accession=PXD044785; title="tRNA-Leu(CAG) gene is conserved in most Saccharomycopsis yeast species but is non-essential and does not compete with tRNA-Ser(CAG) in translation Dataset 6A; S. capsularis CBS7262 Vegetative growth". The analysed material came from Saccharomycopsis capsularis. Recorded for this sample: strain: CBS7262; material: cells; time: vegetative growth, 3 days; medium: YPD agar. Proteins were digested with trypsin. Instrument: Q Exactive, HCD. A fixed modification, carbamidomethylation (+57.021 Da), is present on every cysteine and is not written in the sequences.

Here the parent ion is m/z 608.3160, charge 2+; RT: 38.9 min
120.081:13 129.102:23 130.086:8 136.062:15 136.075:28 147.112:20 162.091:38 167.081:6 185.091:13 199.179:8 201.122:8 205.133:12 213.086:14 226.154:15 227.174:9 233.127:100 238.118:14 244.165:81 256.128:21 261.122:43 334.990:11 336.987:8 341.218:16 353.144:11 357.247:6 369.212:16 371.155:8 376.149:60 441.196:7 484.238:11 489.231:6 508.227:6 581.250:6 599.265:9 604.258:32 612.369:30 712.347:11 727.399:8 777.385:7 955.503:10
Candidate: (+26.02)-YADLDPSALPK
Confidence in the match: fairly confident
Alternative assignments: none
Modifications: an acetaldehyde adduct on the N-terminus | Theoretical neutral mass: 1214.6183 Da | Cleavages seen: 7 of 10 | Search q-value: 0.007 | Source protein: phosphoglycerate mutase (2,3-diphosphoglycerate-dependent) (DASC09_027150, A0AAV5QM16) | Residues: 139-149 | Neutral mass: 1214.617 Da | Residues whose order the peaks leave open: Y1-A2, P6-A8
Annotated peaks: y1-18 (129.102); y1-17 (130.086); imm Y (136.075); y1 (147.112); a1 (162.091); int. PS-18 (167.081); int. PS (185.091); int. DP (213.086); y2-18 (226.154); a2 (233.127); int. PSA-18 (238.118); y2 (244.165); int. PSA (256.128); b2 (261.122); y3 (357.247); int. PSAL (369.212); int. DPSA (371.155); b3 (376.149); int. DLDP (441.196); b4 (489.231); b5 (604.258); y6 (612.369); y7 (727.399); y9 (955.503)